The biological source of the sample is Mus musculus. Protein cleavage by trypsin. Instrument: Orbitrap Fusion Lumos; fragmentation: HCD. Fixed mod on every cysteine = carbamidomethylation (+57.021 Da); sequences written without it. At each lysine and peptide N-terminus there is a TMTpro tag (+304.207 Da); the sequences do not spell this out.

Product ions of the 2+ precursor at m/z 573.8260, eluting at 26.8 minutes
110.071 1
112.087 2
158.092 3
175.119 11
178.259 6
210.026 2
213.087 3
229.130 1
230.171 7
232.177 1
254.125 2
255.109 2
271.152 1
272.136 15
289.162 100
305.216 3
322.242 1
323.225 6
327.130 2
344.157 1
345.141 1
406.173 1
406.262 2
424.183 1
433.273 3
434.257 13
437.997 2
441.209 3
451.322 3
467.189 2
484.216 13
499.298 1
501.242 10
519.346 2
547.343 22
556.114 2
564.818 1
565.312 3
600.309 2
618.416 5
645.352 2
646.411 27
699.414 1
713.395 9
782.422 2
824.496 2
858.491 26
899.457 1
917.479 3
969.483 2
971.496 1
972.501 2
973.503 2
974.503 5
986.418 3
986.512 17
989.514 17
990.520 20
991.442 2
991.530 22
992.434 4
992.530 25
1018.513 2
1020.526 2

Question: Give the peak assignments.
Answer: 175.119 (y1 +R); 289.162 (y2 +N); 501.242 (y4 +PD); 600.309 (y5 +V); 713.395 (y6 +L); 434.257 (b1 +E); 547.343 (b2 +L); 646.411 (b3 +V); 858.491 (b5 +PD); 158.092 (y1-NH3); 271.152 (y2-H2O); 272.136 (y2-NH3); 484.216 (y4-NH3); 406.262 (a1); 519.346 (a2); 618.416 (a3); 564.818 (p-H2O^2+); 565.312 (p-NH3^2+); 213.087 (internal-PD); 327.130 (internal-PDN); 112.087 (imm R-NH3); 305.216 (tag ion)

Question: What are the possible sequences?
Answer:
- ELVPDNR (95%)

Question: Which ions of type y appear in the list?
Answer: y1, y2, y4, y5 and y6.

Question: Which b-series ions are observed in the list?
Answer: b1, b2, b3 and b5.

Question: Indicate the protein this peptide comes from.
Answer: Myosin-binding protein C, cardiac-type (Mybpc3, O70468), residues 579 to 585.